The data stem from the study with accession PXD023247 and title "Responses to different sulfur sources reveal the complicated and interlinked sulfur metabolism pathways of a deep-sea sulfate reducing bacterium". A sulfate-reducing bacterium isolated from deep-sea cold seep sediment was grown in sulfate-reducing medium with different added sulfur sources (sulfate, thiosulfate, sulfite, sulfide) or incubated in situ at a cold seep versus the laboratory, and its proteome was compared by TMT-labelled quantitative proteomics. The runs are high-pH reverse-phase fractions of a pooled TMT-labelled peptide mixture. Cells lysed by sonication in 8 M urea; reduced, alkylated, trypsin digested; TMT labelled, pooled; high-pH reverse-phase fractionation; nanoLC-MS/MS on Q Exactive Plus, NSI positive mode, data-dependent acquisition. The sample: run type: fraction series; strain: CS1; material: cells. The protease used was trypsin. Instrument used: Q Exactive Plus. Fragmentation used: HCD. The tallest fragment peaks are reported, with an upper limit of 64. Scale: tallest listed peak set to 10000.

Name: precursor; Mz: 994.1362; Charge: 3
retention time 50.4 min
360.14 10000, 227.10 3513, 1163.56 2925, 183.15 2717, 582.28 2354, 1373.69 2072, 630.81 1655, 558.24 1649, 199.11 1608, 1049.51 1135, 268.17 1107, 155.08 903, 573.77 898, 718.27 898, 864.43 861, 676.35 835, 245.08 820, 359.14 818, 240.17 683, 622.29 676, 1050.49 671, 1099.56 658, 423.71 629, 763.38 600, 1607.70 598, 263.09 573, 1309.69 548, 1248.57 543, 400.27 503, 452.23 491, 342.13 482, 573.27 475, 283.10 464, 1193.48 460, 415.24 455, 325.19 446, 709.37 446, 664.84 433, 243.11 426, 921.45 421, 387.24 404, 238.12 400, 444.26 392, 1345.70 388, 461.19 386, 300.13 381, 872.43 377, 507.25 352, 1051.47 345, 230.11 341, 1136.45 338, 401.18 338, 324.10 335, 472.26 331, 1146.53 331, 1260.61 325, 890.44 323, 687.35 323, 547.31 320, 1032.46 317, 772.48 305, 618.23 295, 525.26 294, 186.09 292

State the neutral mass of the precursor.
2979.387 Da, obtained as 3 × (m/z − 1.00728).

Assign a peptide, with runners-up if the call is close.
* [+229.1629]-AVM[+15.9949]ESTGQNPIPGIFGPGTYC[+57.0215]PTPED | 99%

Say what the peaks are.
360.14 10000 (y3), 227.10 3513 (PE internal), 1163.56 2925 (b9), 183.15 2717 (unknown), 582.28 2354 (unknown), 1373.69 2072 (b11), 630.81 1655 (unknown), 558.24 1649 (y5), 199.11 1608 (PT internal), 1049.51 1135 (b8), 268.17 1107 (IPG internal), 155.08 903 (PG internal), 573.77 898 (unknown), 718.27 898 (y6), 864.43 861 (b6), 676.35 835 (b4), 245.08 820 (y2-H2O), 359.14 818 (C[+57.0215]PT internal), 240.17 683 (unknown), 622.29 676 (unknown), 1050.49 671 (unknown), 1099.56 658 (b9-CH4SO), 423.71 629 (unknown), 763.38 600 (b5), 1607.70 598 (y15), 263.09 573 (y2), 1309.69 548 (b11-CH4SO), 1248.57 543 (unknown), 400.27 503 (b2), 452.23 491 (unknown), 342.13 482 (y3-H2O), 573.27 475 (unknown), 283.10 464 (unknown), 1193.48 460 (y11), 415.24 455 (PGIF internal), 325.19 446 (NPI internal), 709.37 446 (unknown), 664.84 433 (unknown), 243.11 426 (QN internal), 921.45 421 (b7), 387.24 404 (unknown), 238.12 400 (unknown), 444.26 392 (unknown), 1345.70 388 (a11), 461.19 386 (y4), 300.13 381 (GQN internal), 872.43 377 (unknown), 507.25 352 (unknown), 1051.47 345 (unknown), 230.11 341 (unknown), 1136.45 338 (y10), 401.18 338 (TGQN internal), 324.10 335 (YC[+57.0215] internal), 472.26 331 (PGIFG internal), 1146.53 331 (b9-NH3), 1260.61 325 (b10), 890.44 323 (unknown), 687.35 323 (unknown), 547.31 320 (b3), 1032.46 317 (unknown), 772.48 305 (unknown), 618.23 295 (unknown), 525.26 294 (unknown), 186.09 292 (GQ internal)